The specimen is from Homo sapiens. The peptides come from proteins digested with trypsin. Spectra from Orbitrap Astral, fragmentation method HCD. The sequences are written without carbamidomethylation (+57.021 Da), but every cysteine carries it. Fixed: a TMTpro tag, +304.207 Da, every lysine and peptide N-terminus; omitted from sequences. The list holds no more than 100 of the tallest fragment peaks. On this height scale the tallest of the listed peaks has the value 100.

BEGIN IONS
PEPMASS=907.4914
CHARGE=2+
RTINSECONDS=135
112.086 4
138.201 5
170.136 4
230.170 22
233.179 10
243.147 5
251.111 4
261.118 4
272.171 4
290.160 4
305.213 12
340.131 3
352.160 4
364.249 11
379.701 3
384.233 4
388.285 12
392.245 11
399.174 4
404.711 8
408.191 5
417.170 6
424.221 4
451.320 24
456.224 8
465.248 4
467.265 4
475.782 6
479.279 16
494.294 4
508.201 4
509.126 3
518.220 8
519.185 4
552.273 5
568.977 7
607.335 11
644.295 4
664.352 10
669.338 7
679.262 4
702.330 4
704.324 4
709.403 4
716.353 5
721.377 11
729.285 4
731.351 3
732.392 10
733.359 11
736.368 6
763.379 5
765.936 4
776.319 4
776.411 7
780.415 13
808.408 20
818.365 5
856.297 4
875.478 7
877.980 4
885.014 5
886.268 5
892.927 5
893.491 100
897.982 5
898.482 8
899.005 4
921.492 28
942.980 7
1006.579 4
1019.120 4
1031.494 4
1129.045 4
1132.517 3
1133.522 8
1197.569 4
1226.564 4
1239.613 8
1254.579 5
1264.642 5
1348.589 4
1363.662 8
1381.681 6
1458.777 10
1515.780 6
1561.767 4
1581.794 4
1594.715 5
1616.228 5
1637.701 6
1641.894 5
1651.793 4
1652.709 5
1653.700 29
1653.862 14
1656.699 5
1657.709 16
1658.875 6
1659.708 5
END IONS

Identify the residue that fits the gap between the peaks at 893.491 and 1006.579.
The residue matching the gap of 113.088 is leucine or isoleucine (L/I), residue mass 113.084.

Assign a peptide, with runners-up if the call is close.
1. SSQGGSLPSEEK (99%)

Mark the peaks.
y_1 = 451.32; y_3 = 709.40; y_5 = 893.49; y_6 = 1006.58; b_1 = 392.25; b_2 = 479.28; b_3 = 607.34; b_4 = 664.35; b_5 = 721.38; b_6 = 808.41; b_7 = 921.49; b_11 = 1363.66; y_5-H2O = 875.48; a_1 = 364.25; a_6 = 780.42; parent-H2O^2 = 898.48; intact tag = 305.21